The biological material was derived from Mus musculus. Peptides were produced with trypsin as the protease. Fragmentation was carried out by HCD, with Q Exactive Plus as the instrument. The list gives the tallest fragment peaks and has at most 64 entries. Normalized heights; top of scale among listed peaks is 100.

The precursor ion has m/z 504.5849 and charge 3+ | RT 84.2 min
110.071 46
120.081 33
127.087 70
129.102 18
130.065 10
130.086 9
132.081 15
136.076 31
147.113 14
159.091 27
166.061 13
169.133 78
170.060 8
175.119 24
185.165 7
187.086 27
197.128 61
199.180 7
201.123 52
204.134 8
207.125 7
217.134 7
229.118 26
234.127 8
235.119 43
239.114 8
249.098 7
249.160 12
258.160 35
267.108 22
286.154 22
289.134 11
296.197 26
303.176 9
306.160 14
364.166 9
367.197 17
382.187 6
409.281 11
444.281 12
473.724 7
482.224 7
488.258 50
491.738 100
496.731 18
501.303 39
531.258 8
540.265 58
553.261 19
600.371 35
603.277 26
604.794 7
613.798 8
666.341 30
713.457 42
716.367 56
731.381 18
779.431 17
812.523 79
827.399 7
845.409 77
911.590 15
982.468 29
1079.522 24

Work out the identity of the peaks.
175.119 is y1+ +R | 303.176 is y3+ +GA | 488.258 is y5+ +GQ | 716.367 is y7+ +LD | 845.409 is y8+ +E | 982.468 is y9+ +H | 491.738 is y9++ | 1079.522 is y10+ +P | 540.265 is y10++ | 613.798 is y11++ +F | 286.154 is b2+ +VW | 827.399 is y8-H2O+ | 531.258 is y10-H2O++ | 604.794 is y11-H2O++ | 258.160 is a2+ | 382.187 is FPH internal | 110.071 is Imm-H | 120.081 is Imm-F | 159.091 is Imm-W

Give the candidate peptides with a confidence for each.
VWFPHELDGQGAR (98%)

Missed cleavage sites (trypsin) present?
Zero.